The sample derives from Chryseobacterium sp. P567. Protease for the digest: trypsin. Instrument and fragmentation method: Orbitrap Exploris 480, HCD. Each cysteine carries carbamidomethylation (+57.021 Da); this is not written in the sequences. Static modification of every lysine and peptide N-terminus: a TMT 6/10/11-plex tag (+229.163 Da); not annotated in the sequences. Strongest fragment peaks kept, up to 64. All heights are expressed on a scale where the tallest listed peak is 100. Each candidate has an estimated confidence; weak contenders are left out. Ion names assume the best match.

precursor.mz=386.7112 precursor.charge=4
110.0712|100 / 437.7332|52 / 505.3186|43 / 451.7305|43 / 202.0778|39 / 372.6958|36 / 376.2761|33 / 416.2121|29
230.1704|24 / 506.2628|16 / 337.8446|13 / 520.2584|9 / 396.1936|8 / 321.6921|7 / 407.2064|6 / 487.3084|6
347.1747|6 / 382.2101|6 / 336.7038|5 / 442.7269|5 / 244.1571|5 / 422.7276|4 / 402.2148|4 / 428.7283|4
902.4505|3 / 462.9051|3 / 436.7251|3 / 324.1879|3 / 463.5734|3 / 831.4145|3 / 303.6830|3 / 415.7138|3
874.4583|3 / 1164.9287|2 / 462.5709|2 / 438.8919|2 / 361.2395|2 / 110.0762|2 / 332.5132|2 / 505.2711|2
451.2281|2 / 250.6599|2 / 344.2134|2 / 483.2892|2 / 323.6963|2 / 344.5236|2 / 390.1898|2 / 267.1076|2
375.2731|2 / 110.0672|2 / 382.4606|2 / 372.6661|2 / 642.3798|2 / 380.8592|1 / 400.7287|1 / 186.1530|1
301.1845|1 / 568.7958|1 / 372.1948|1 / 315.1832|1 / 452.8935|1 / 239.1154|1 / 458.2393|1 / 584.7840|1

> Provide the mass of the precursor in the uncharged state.
With 1.00728 as the proton mass, (m/z − 1.00728) × 4 = 1542.816 Da.

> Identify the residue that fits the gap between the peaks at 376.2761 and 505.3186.
Spacing 129.0425 -> glutamate (E), residue mass 129.0426.

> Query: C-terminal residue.
K (lysine).

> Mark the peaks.
y1 at 376.2761 | y2 at 505.3186 | y3 at 642.3798 | y3++ at 321.6921 | y5++ at 400.7287 | y6++ at 458.2393 | b1 at 344.2134 | b2++ at 250.6599 | b3++ at 315.1832 | b4++ at 372.6958 | b5 at 831.4145 | b5++ at 416.2121 | b6 at 902.4505 | b6++ at 451.7305 | b7++ at 520.2584 | b7+++ at 347.1747 | b8++ at 584.7840 | b8+++ at 390.1898 | y2-H2O at 487.3084 | y2-H2O++ at 244.1571 | b2-NH3 at 483.2892 | b5-H2O++ at 407.2064 | b6-H2O++ at 442.7269 | a6 at 874.4583 | precursor-H2O++++ at 382.2101 | precursor-NH3++++ at 382.4606 | int(HE-CO) at 239.1154 | int(HE) at 267.1076 | imm. H at 110.0712 | cleaved tag at 230.1704

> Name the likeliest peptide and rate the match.
#1 NREDSAHEK, 99%

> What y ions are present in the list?
y1, y2, y3, y5 and y6.

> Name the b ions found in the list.
b1, b2, b3, b4, b5, b6, b7 and b8.